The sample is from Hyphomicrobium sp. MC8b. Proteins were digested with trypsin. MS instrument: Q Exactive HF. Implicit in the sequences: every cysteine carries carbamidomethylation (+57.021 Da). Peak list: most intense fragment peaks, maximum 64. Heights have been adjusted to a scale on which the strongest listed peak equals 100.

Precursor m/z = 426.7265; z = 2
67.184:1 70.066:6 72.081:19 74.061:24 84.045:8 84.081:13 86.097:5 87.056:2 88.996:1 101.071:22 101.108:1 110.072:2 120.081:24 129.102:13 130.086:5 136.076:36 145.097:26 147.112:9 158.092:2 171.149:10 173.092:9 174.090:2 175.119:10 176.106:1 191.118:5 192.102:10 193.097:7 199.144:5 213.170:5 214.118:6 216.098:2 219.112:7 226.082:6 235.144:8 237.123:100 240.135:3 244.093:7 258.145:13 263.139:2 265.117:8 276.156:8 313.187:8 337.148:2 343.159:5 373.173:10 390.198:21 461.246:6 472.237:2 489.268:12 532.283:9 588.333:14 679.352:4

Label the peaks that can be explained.
147.11 (y1 +K), 276.16 (y2 +E), 390.20 (y3 +N), 489.27 (y4 +V), 588.33 (y5 +V), 265.12 (b2 +TY), 129.10 (y1-H2O), 130.09 (y1-NH3), 258.15 (y2-H2O), 373.17 (y3-NH3), 472.24 (y4-NH3), 74.06 (a1), 237.12 (a2), 171.15 (int. VV-CO), 199.14 (int. VV), 214.12 (int. VN), 216.10 (int. NE-CO), 226.08 (int. NE-H2O), 235.14 (int. YV-CO), 244.09 (int. NE), 263.14 (int. YV), 313.19 (int. VVN), 343.16 (int. VNE), 72.08 (imm. V), 84.05 (imm. E-H2O), 84.08 (imm. K-NH3), 87.06 (imm. N), 101.11 (imm. K), 136.08 (imm. Y)

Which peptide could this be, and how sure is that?
TYVVNEK - 0.99